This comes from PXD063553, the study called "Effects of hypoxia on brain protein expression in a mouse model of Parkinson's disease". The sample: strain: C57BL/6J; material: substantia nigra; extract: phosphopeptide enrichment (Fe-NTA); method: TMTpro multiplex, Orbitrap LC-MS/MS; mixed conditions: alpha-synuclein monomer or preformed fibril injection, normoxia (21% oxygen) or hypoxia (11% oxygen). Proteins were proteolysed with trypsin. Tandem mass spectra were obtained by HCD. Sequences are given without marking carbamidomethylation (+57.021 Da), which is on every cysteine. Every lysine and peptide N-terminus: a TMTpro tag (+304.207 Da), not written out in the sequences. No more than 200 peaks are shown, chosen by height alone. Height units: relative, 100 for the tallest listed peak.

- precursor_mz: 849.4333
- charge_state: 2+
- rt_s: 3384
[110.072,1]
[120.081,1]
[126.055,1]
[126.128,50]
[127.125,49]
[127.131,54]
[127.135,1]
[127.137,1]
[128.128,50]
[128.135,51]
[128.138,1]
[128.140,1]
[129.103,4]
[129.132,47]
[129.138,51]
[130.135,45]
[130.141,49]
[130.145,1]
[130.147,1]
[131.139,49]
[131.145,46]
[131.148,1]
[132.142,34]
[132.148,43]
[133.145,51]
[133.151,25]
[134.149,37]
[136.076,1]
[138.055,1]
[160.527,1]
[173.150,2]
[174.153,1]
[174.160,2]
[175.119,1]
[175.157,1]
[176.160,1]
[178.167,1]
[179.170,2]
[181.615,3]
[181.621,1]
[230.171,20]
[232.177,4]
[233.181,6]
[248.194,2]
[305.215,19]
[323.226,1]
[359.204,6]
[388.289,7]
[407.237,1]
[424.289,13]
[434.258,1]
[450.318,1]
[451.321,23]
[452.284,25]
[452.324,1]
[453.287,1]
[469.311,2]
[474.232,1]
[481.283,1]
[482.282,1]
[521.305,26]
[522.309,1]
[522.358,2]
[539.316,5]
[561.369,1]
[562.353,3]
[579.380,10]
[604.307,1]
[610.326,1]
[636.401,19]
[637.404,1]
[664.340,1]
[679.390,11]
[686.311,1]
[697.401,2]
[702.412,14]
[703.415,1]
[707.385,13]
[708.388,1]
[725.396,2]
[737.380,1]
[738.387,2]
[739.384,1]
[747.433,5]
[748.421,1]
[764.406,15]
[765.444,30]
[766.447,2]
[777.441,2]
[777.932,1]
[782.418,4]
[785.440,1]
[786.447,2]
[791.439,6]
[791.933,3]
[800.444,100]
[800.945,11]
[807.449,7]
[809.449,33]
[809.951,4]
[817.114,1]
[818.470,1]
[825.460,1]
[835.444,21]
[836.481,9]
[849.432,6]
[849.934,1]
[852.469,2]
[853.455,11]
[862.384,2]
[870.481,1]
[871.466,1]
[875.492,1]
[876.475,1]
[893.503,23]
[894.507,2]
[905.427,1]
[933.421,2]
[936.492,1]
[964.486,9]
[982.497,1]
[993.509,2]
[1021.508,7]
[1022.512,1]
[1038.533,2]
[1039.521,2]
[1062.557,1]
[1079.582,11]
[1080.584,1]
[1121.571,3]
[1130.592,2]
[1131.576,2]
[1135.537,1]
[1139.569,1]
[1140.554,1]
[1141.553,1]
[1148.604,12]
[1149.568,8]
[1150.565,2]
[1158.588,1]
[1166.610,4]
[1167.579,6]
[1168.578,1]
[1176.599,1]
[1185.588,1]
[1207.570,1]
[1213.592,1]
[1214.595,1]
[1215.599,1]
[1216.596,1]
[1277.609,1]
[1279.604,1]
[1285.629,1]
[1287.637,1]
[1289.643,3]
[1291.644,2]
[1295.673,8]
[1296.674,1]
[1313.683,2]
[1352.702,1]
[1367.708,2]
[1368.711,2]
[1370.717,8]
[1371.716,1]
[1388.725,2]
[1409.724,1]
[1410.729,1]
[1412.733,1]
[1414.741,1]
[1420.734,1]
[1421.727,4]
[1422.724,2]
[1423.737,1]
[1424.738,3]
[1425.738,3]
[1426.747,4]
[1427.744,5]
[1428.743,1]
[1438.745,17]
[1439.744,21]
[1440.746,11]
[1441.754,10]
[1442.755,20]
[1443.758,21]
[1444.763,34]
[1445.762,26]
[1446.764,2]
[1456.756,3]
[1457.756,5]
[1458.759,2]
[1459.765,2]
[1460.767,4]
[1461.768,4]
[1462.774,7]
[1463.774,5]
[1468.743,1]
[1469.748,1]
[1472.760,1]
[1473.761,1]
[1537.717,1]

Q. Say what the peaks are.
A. Imm-F (120.08) | reporter ion (126.13) | reporter ion (127.13) | reporter ion (127.13) | reporter ion (127.14) | reporter ion (127.14) | reporter ion (128.13) | reporter ion (128.14) | reporter ion (128.14) | reporter ion (128.14) | reporter ion (129.13) | reporter ion (129.14) | reporter ion (130.14) | reporter ion (130.14) | reporter ion (130.15) | reporter ion (130.15) | reporter ion (131.14) | reporter ion (131.15) | reporter ion (131.15) | reporter ion (132.14) | reporter ion (132.15) | reporter ion (133.15) | reporter ion (133.15) | reporter ion (134.15) | whole tag (305.22) | a1+ (424.29) | y1+ (451.32) | b1+ (452.28) | y1+ M+1 (452.32) | b1+ M+1 (453.29) | b2-H3PO4+ (521.31) | b2-H3PO4+ M+1 (522.31) | y2-H2O+ (561.37) | y2-NH3+ (562.35) | y2+ (579.38) | y3+ (636.40) | y3+ M+1 (637.40) | b3-H3PO4+ (707.39) | b3-H3PO4+ M+1 (708.39) | y4-H2O+ (747.43) | y4-NH3+ (748.42) | b4-H3PO4+ (764.41) | y4+ (765.44) | y4+ M+1 (766.45) | p-H3PO4++ (800.44) | p-H3PO4++ M+1 (800.95) | y5-H2O+ (818.47) | b5-H3PO4+ (835.44) | y5+ (836.48) | p++ (849.43) | p++ M+1 (849.93) | b4+ (862.38) | y6-H2O+ (875.49) | y6-NH3+ (876.48) | y6+ (893.50) | y6+ M+1 (894.51) | a5+ (905.43) | b5+ (933.42) | b6-H3PO4+ (964.49) | b7-H3PO4+ (1021.51) | b7-H3PO4+ M+1 (1022.51) | y7-NH3+ (1062.56) | y7+ (1079.58) | y7+ M+1 (1080.58) | y8-H3PO4+ (1148.60) | b8-H3PO4+ (1149.57) | b8-H3PO4+ M+1 (1150.57)

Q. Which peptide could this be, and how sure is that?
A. FS[Phospho]WGAEGQK
Probability: 0.99

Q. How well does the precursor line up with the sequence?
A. The deviation from the calculated m/z of 849.4308 is +2.9 ppm.

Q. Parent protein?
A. Isoform 4 of Myelin basic protein (Mbp, P04370-4), residues 138 to 146; it is shared, with other genes numbering 1.

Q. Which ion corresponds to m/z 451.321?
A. Ion y1+ is the peak at m/z 451.321: the last residue (K), charge 1+.

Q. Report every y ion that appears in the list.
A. y1, y2, y3, y4, y5, y6 and y7.